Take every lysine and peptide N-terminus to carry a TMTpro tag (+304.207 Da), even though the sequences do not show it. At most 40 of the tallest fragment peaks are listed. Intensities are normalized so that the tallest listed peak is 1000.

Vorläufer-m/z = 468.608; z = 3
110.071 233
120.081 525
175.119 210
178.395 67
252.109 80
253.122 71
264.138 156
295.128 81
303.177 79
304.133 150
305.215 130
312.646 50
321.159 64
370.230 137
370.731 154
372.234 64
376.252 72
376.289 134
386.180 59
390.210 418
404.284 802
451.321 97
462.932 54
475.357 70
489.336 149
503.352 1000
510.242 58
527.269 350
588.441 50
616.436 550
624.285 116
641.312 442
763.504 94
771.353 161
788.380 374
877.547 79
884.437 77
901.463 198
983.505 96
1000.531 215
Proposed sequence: VVLFNHSQR
How sure: high, 99%
Modifications: only the fixed ones
Molecular formula: C57[13C]7H103N17[15N]2O16
Monoisotopic mass: 1402.8006 Da
Intensity explained: 87%
Backbone bonds with an ion: 8 of 8
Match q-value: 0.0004
Protein match: Deoxyuridine 5'-triphosphate nucleotidohydrolase (DUT1, P33317)
Location: 94-102
Taxon: Saccharomyces cerevisiae
Observed mass: 1402.802 Da
Order not shown by the fragments: none
Peak assignments:
| m/z | ion |
|---|---|
| 503.352 | b2 |
| 404.284 | b1 |
| 616.436 | b3 |
| 120.081 | Imm-F |
| 641.312 | y5 |
| 390.210 | y3 |
| 788.380 | y6 |
| 527.269 | y4 |
| 110.071 | Imm-H |
| 1000.531 | y8 |
| 175.119 | y1 |
| 901.463 | y7 |
| 771.353 | y6-NH3 |
| 264.138 | y4++ |
| 376.289 | a1 |
| 305.215 | intact tag |
| 624.285 | y5-NH3 |
| 983.505 | y8-NH3 |
| 763.504 | b4 |
| 252.109 | NH internal |
| 877.547 | b5 |
| 303.177 | y2 |
| 884.437 | y7-NH3 |
| 475.357 | a2 |
| 321.159 | y5++ |
| 386.180 | y6-NH3++ |
| 510.242 | y4-NH3 |
| 462.932 | prec-NH3+++ |
| 588.441 | a3 |
| 312.646 | y5-NH3++ |

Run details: The specimen is from Saccharomyces cerevisiae. Recorded for this sample: strain: W303; material: cells; genotype: wild type; medium: YEPD (yeast extract, peptone, glucose); method: TMT isobaric labelling. Digestion was done with trypsin. Fragment ions were generated by HCD.